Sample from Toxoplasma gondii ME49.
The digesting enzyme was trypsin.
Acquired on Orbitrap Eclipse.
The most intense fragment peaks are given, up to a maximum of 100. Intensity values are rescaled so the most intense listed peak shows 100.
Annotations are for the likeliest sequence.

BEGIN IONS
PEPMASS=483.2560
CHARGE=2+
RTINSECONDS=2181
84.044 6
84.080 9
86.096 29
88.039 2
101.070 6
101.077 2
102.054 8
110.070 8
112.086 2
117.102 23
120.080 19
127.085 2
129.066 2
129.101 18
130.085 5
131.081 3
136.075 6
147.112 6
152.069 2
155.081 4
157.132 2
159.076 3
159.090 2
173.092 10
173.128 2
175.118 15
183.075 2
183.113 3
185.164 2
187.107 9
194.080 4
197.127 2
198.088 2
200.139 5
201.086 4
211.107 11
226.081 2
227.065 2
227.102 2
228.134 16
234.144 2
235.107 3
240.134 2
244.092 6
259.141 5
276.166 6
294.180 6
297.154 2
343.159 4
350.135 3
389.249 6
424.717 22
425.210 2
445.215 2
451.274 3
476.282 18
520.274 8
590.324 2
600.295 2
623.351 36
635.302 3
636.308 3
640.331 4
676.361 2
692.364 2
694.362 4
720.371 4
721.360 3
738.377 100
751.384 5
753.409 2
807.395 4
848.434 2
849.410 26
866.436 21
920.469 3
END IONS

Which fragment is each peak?
y1 +R = 175.118, y2 +T = 276.166, y3 +I = 389.249, y4 +S = 476.282, y5 +F = 623.351, y6 +D = 738.377, y7 +Q = 866.436, b2 +VQ = 228.134, b3 +D = 343.159, y2-NH3 = 259.141, y6-H2O = 720.371, y7-NH3 = 849.410, y7-H2O^2 = 424.717, y7-NH3^2 = 425.210, b2-NH3 = 211.107, a2 = 200.139, internal FS = 235.107, internal QD = 244.092, internal DFS = 350.135, Q-NH3 immonium = 84.044, L/I immonium = 86.096, D immonium = 88.039, Q immonium = 101.070, R-NH3 immonium = 112.086, F immonium = 120.080

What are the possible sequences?
VQDFSITR, 0.99

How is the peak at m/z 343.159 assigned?
The peak at m/z 343.159 is assigned to b3, which represents the first 3 residues (VQD), charge 1+.

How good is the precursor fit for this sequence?
The calculated m/z equals 483.2562; accordingly, the error equals -0.4 ppm.

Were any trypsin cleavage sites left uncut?
No site was missed.